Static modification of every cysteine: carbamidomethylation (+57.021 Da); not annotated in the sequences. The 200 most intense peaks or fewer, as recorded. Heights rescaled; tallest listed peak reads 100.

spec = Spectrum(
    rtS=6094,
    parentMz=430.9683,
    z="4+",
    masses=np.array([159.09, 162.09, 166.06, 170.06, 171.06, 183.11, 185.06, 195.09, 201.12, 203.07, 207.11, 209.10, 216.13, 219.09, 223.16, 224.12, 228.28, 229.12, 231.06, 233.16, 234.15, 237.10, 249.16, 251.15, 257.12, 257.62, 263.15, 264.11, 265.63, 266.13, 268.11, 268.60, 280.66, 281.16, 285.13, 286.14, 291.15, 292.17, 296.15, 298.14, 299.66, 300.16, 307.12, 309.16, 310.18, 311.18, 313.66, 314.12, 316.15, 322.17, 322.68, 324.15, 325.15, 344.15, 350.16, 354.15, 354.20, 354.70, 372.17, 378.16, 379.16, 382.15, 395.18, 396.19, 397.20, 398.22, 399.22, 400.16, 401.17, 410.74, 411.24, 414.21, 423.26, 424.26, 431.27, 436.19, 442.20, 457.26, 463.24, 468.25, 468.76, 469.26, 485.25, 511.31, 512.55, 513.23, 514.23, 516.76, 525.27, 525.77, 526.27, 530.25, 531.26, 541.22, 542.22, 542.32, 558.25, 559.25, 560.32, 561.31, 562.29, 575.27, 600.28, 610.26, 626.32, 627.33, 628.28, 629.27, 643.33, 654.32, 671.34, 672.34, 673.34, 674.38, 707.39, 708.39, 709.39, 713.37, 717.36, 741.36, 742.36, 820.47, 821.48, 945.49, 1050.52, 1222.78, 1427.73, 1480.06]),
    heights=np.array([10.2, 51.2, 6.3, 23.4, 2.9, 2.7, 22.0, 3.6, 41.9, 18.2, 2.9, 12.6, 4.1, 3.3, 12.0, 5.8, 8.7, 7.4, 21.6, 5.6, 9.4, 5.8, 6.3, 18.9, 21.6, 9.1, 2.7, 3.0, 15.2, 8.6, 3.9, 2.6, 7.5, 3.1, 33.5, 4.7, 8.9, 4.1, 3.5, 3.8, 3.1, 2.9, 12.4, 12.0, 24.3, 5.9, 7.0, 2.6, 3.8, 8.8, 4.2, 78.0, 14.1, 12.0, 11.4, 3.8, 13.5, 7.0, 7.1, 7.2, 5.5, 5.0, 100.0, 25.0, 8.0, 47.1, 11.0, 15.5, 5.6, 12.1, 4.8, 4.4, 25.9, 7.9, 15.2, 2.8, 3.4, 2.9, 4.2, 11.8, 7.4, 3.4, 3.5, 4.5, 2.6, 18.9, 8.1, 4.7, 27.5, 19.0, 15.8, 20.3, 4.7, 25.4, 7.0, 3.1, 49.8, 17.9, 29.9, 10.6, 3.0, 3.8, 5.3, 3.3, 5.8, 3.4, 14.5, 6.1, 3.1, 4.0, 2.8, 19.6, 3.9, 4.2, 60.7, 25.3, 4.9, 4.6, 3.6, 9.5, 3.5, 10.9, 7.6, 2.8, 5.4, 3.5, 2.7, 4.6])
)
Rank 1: WHAYIDDIFHLYK [0.99]
Modified residues: none
Formula: C85H113N19O20
Calculated mass: 1719.8409 Da
Error: +1.8 ppm
Share of listed intensity explained: 46%
Marked peaks:
- 159.09: immonium W
- 280.66: y4(2+)
- 281.16: y4(2+)+i
- 292.17: y2-H2O
- 296.15: a2
- 310.18: y2
- 311.18: y2+i
- 324.15: b2
- 325.15: b2+i
- 344.15: int IDD
- 354.20: y5(2+)
- 354.70: y5(2+)+i
- 372.17: int HAY
- 395.18: b3
- 396.19: b3+i
- 398.22: int IFH
- 399.22: int IFH+i
- 410.74: y6(2+)
- 414.21: int HLY
- 423.26: y3
- 424.26: y3+i
- 442.20: b7-H2O(2+)
- 468.25: y7(2+)
- 468.76: y7(2+)+i
- 469.26: y7(2+)+2i
- 511.31: int IFHL
- 516.76: y8-H2O(2+)
- 530.25: a4
- 558.25: b4
- 559.25: b4+i
- 560.32: y4
- 671.34: b5
- 707.39: y5
- 708.39: y5+i
- 709.39: y5+2i
- 820.47: y6
- 821.48: y6+i
- 1050.52: y8

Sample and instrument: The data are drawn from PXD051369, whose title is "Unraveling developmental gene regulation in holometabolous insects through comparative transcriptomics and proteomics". Taxonomy: Bombyx mori. Experimental condition: material: whole animal; time: pupa, day 3 post-pupation; stage: pupa. Enzyme: trypsin. The fragmentation method was HCD, and the measurements were made on Orbitrap Exploris 480.